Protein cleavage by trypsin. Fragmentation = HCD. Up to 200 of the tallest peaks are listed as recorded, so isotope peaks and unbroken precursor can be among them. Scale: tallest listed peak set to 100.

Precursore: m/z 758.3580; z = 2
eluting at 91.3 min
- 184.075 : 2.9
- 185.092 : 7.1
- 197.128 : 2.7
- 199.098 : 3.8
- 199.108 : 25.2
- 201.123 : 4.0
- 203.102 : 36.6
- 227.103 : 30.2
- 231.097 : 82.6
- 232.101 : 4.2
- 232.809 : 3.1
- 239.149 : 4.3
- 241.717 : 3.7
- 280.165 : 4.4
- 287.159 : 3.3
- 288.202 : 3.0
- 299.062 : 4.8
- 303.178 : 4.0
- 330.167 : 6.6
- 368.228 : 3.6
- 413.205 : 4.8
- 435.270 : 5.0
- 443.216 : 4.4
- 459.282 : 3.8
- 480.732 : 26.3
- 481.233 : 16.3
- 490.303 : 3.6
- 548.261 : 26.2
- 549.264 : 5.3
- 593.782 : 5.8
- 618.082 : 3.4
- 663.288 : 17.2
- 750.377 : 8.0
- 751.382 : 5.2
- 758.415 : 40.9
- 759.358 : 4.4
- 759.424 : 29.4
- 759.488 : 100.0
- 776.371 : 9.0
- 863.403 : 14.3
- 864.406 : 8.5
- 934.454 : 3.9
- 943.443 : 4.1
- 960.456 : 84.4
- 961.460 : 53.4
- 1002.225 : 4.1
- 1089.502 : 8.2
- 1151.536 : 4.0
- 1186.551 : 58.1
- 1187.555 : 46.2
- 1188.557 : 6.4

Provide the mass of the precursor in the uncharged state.
1514.701 Da, found by subtracting 1.00728 from the m/z and multiplying the difference by 2.

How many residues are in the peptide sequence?
Residue count: 13.

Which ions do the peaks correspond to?
303.18,y2
548.26,y4
663.29,y5
776.37,y6
863.40,y7
960.46,y8
480.73,y8++
1089.50,y9
1186.55,y10
593.78,y10++
231.10,b2
330.17,b3
203.10,a2
185.09,internal-PS
197.13,internal-VP
199.11,internal-PE-CO
201.12,internal-SL
227.10,internal-PE
413.21,internal-PSLD
232.10,b2 M+1
481.23,y8++ M+1
549.26,y4 M+1
864.41,y7 M+1
961.46,y8 M+1
1187.56,y10 M+1
1188.56,y10 M+2

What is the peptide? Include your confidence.
TEVPEPSLDMNQR
Probability correct: 99%

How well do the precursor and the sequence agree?
With a calculated m/z of 758.3590, the error comes to -1.4 ppm.

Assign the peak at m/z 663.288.
The peak at m/z 663.288 comes from y5, that is, the last 5 residues (DMNQR), charge 1+.